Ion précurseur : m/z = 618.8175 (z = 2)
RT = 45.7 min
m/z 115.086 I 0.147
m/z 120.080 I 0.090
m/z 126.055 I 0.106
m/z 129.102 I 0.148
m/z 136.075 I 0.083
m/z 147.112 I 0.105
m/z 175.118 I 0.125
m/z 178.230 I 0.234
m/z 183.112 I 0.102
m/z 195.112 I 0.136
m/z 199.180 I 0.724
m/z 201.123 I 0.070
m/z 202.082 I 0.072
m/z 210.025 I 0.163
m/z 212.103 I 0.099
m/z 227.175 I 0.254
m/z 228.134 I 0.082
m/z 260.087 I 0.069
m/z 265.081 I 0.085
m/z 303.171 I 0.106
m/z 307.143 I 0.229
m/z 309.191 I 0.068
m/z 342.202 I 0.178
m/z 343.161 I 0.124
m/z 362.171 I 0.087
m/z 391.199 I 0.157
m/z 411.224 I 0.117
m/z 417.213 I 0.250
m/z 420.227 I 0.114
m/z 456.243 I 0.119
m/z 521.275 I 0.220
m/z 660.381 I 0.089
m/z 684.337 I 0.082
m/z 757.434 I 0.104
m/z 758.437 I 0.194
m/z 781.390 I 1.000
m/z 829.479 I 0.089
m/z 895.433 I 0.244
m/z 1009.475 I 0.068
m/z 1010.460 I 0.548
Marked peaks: 129.102 (y1-H2O), 136.075 (immonium Y), 147.112 (y1), 199.180 (a2), 212.103 (internal-NP), 227.175 (b2), 307.143 (y2), 342.202 (b3), 343.161 (internal-LN[Deamidated]N), 362.171 (internal-PYT), 391.199 (y6²⁺), 420.227 (y3), 456.243 (b4), 521.275 (y4), 684.337 (y5), 781.390 (y6), 895.433 (y7), 1010.460 (y8)
Call: LLN[Deamidated]NPYTLC[Carbamidomethyl]K, firm
Mods: deamidation on N3 and carbamidomethylation on C9
Chemical formula: C55H89N13O17S
Precursor error: -1.3 ppm
Explained intensity: 64%
Bond coverage: 8 of 9
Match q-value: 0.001
Neutral mass: 1235.620 Da
Order taken from the database: none

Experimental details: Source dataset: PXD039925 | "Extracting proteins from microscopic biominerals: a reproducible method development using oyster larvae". The biological material was derived from Magallana hongkongensis. Sample conditions: material: larval shell; time: larva. The sample was digested using trypsin. Acquisition: HCD on Orbitrap Fusion Lumos.